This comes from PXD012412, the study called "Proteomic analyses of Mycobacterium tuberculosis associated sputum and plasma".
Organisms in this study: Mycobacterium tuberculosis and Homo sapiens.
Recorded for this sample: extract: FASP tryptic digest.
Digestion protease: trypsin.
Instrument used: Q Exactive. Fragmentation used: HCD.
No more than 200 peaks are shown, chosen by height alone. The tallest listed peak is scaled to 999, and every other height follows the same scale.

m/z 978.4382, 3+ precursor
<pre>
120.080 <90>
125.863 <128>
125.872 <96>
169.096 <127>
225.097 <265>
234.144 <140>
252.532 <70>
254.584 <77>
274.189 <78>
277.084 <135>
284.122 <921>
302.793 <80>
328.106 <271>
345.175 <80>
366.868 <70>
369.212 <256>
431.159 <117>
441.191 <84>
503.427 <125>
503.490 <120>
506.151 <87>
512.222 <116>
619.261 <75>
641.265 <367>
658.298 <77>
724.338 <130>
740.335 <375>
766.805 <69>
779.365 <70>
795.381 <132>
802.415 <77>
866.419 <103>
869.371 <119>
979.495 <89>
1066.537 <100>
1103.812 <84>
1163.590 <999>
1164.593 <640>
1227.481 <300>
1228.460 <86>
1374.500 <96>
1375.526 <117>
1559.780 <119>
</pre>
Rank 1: SHCIAEVENDEM(ox)PADLPSLAADFVESK - 99%
Calculated mass: 2932.3107 Da
Error: -6.1 ppm
Share of listed intensity explained: 80%
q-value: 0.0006
Protein: Albumin (ALB, P02768)
Residues: 311-337
Species: Homo sapiens
Order not shown by the fragments: S1-H2, N9-E11, P13-L16, S18-L19, D22-E25, S26-K27
Marked peaks:
120.08,Imm-F
169.10,int(PA)
225.10,b2
234.14,y2
277.08,int(EM(ox))
284.12,int(PAD)
328.11,b3
345.18,y3-H2O
369.21,int(PSLA)
431.16,int(M(ox)PAD)
441.19,b4
506.15,int(NDEM(ox))
512.22,b5
641.27,b6
724.34,y6
740.34,b7
795.38,y7
866.42,y8
869.37,b8
1066.54,y10
1163.59,y11
1164.59,y11 isotope
1227.48,b11
1374.50,b12
1559.78,y15